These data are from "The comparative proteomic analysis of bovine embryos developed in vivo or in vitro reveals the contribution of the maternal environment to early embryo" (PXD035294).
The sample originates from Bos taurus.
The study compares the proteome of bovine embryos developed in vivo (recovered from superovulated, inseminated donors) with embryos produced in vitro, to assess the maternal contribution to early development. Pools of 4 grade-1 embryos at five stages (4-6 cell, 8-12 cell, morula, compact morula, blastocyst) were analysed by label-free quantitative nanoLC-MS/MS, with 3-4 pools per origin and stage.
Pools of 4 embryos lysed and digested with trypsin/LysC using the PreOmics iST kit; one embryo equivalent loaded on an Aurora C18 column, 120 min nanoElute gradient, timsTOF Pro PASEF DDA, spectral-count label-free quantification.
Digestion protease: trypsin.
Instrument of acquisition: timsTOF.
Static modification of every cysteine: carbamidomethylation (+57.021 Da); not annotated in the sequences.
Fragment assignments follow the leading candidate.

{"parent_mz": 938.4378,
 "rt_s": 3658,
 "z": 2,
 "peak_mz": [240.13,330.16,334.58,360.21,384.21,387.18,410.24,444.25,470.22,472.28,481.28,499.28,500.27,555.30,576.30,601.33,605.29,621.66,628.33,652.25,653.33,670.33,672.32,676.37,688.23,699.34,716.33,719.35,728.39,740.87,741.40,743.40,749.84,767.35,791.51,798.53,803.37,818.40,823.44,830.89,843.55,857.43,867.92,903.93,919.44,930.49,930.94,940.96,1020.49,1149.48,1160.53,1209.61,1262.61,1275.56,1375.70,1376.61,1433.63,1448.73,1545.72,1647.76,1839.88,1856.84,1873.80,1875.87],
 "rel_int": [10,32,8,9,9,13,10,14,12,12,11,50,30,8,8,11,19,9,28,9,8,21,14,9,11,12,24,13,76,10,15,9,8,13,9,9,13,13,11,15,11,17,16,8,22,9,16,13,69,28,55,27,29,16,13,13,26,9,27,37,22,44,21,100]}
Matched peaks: y6 (728.39) | y7 (857.43) | y10 (1160.53) | y11 (1275.56) | y12 (1376.61) | y13 (1433.63) | b3 (330.16) | b5 (500.27) | b8 (803.37) | a5 (472.28) | prec (1875.87) | internal LGTD (387.18)
Best hit: SELLGTDSSEEPELDVR
Confidence: 99%
Alternatives: none
PTMs: none
Calculated monoisotopic mass: 1874.8745 Da
Mass error: -7.2 ppm
Intensity explained: 32%
Bonds covered: 8 of 16
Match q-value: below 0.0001
Source protein: Vesicle transport protein USE1 (USE1, F6QDZ3)
Protein positions: 160-176
Organism: Bos taurus
Stretches of unproven order: S1-L3, S9-E10, P12-R17
Looks chimeric with: SVQLAIEITTNSQEAAAK [z=2] - b5 (499.28) | y8 (818.40) | y9 (919.44) | y10 (1020.49) | y12 (1262.61) | y13 (1375.70)